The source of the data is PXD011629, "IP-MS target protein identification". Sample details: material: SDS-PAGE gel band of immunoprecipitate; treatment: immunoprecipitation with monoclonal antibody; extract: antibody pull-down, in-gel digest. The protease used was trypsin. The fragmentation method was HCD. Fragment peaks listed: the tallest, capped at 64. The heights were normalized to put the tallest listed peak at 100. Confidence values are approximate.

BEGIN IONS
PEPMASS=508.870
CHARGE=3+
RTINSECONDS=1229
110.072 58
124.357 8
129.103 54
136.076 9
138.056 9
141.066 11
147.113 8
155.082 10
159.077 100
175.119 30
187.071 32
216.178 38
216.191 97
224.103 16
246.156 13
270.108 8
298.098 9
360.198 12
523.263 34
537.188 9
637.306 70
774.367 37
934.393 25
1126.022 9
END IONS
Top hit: DAM[Oxidation]EQC[Carbamidomethyl]HNYNAR - confident
PTMs: oxidation on M3 and carbamidomethylation on C6
Intensity explained: 62%
Interpreted peaks: 175.12 is y1, 246.16 is y2, 360.20 is y3, 523.26 is y4, 637.31 is y5, 774.37 is y6, 934.39 is y7, 187.07 is b2, 270.11 is b3-CH4SO, 159.08 is a2, 298.10 is int C[Carbamidomethyl]H, 110.07 is imm H, 136.08 is imm Y